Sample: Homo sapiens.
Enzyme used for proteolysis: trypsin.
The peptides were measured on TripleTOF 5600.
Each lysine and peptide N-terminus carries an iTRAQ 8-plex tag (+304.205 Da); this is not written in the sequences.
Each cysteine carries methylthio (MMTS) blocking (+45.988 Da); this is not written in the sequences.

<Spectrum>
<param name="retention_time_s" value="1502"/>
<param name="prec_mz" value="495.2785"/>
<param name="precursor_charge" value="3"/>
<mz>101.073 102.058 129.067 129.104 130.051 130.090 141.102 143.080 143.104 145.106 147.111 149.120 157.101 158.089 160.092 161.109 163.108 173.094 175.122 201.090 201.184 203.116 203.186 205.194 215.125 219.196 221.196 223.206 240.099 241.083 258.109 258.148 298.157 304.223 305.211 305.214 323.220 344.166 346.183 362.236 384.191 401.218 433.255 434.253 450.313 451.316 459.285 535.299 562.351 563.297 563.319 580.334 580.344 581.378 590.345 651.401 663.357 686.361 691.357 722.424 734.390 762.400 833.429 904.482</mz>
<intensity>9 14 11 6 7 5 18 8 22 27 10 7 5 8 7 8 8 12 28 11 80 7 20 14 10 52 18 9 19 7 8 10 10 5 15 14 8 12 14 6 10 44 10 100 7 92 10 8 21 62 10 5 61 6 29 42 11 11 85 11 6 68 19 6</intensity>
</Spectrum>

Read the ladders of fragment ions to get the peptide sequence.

From precursor m/z 495.2785 and charge 3+, the neutral mass comes to 1482.814 Da.

The y series goes from the C-terminus, and its starting value is water plus a proton (19.018):
y1 451.316: +432.298 = K(+304.21)
y3 651.401: +200.085 = a gap that fits A + E (order open)
y4 722.424: +71.023 = A
From the last y ion to the intact peptide (MH+): 761.40 = an unresolved gap

b ions: N-terminus first, starting mass one proton (1.007):
b1 434.253: +433.246 = E with the terminal +304.21
b2 563.297: +129.044 = E
b3 691.357: +128.060 = Q
b4 762.400: +71.043 = A
b5 833.429: +71.029 = A
b6 904.482: +71.053 = A
How far from the last b ion to MH+ minus water? 561.33 = a gap that fits E + K(+304.21) (order open)

From b 904.482, y 451.316 and the neutral mass: 129.03 = E

Sequence matched: EEQAAAEK (theoretical mass 1482.814 Da).

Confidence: high
What each peak is: {"451.316": "y1", "651.401": "y3", "722.424": "y4", "434.253": "b1", "563.297": "b2", "691.357": "b3", "762.400": "b4", "833.429": "b5", "904.482": "b6", "562.351": "y2-H2O", "535.299": "a2", "663.357": "a3", "143.080": "int(AA)", "240.099": "int(EQ-H2O)", "258.109": "int(EQ)", "305.211": "tag ion"}